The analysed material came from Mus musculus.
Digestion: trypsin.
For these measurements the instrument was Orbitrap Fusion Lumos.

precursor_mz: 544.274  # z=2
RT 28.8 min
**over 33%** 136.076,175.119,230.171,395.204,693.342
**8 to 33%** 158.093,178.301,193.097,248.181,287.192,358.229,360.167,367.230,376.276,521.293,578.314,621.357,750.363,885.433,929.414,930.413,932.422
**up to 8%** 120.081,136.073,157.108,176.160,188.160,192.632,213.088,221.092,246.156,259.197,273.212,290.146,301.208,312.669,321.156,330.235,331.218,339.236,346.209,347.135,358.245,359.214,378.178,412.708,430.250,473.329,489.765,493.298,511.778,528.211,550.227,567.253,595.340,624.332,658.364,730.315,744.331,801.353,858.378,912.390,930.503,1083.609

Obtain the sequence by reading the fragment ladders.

The neutral mass is 1086.533 Da for the 2+ precursor at m/z 544.274.

With water plus a proton (19.018) as the starting point, the y ladder from the C-terminus reads:
y1 175.119: +156.101 = R
y3 395.204: +220.085 = maybe G + Y; order not shown
y5 567.253: +172.049 = maybe D + G; order not shown
y6 730.315: +163.062 = Y
y7 801.353: +71.038 = A
Subtract the last y ion from the whole peptide (MH+): 286.19 = G with the terminal +229.16

In the b series, reading runs from the N-terminus and begins at a proton (1.007):
b1 287.192: +286.185 = G with the terminal +229.16
b2 358.229: +71.037 = A
b3 521.293: +163.064 = Y
b4 578.314: +57.021 = G
b5 693.342: +115.028 = D
b6 750.363: +57.021 = G
From the final b ion to the whole peptide (MH+ minus water): 319.17 = maybe R + Y; order not shown

The complement of y 175.119 lies 163.07 from b 750.363: Y

The peptide (tmt)-GAYGDGYR is the match, with a theoretical mass of 1086.530 Da.

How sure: 99%
What each peak is: y3 = 395.204 | y1 = 175.119 | b5 = 693.342 | imm. Y = 136.076 | tag ion = 230.171 | b6 = 750.363 | y1-NH3 = 158.093 | b2 = 358.229 | internal YG-CO = 193.097 | b3 = 521.293 | b4 = 578.314 | b1 = 287.192 | a3 = 493.298 | y3-NH3 = 378.178 | y2-NH3 = 321.156 | y5 = 567.253 | a2 = 330.235 | internal YG = 221.092 | y6 = 730.315 | a1 = 259.197 | y1-H2O = 157.108 | y5-NH3 = 550.227 | y7 = 801.353